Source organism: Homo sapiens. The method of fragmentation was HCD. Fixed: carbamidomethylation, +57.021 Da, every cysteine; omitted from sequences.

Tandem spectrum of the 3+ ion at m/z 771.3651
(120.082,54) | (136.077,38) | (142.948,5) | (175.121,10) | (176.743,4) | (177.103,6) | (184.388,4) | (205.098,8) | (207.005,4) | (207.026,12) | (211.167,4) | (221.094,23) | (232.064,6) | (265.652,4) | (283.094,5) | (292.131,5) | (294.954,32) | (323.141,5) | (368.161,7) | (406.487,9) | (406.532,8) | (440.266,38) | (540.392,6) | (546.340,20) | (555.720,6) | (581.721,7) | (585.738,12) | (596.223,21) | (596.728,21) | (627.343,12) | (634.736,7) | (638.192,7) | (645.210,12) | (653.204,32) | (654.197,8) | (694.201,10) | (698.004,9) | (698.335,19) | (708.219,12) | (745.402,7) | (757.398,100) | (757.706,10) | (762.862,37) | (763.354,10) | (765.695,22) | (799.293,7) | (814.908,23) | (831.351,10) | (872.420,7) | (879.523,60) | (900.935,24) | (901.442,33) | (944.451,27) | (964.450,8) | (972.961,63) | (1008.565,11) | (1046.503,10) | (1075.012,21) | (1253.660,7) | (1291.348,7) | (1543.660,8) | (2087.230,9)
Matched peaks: y_1+ 175.121, y_5+ 546.340, y_8+ 879.523, y_8++ 440.266, y_9+ 1008.565, y_12+ 1253.660, y_12++ 627.343, y_14++ 757.398, y_15++ 814.908, y_16++ 872.420, y_17++ 900.935, y_18++ 944.451, y_19++ 972.961, y_20++ 1046.503, y_20+++ 698.004, y_21++ 1075.012, b_2+ 221.094, b_3+ 368.161, b_8+ 799.293, y_19-NH3++ 964.450, precursor-NH3+++ 765.695, internal GF-CO 177.103, internal GF 205.098, internal FGS 292.131, imm(F) 120.082, imm(Y) 136.077, y_20+++ isotope 698.335, y_17++ isotope 901.442
Candidates, best first:
1. YGFGSGDDPYSSAEPHVSGVKR, probability 99%
Precursor error: +9.9 ppm | Backbone bonds with an ion: 13 of 21 | Species: Homo sapiens